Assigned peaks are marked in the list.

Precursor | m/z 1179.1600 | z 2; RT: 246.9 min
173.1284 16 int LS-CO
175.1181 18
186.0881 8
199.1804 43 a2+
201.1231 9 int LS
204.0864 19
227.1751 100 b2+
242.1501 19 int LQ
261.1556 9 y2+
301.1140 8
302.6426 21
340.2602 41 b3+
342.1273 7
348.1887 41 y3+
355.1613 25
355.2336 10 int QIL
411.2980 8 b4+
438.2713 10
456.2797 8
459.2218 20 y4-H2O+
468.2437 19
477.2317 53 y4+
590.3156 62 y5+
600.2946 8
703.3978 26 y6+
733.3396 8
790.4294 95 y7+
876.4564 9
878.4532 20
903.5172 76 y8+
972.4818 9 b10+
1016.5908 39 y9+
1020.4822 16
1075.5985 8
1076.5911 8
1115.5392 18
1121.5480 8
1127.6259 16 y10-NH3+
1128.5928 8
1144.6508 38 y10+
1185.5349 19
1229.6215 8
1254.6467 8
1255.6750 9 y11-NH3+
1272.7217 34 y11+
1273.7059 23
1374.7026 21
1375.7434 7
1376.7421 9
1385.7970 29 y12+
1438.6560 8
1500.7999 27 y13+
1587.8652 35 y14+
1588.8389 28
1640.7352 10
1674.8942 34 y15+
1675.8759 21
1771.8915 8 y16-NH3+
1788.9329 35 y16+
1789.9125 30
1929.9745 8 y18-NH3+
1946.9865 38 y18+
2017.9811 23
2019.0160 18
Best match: LLIAGTNSSDLQQILSLLESNK [0.99]
Molecular formula: C102H177N27O36
Theoretical neutral mass: 2356.2850 Da
Bond coverage: 18 of 21
Protein: Amino acid transporter heavy chain SLC3A2 (SLC3A2, P08195)
Protein positions: 375-396
Species: Homo sapiens
Measured neutral mass: 2356.305 Da
Residues the ladder does not order: G5-T6, N21-K22

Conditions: organism=Homo sapiens. Sample conditions: strain: OVISE; material: cultured cells; genotype: ARID1A mutant with tet-inducible wild-type ARID1A; treatment: vehicle (DMSO); time: 96 h; medium: RPMI 1640 with 10% fetal calf serum. Enzyme: trypsin. Precursor fragmentation: HCD.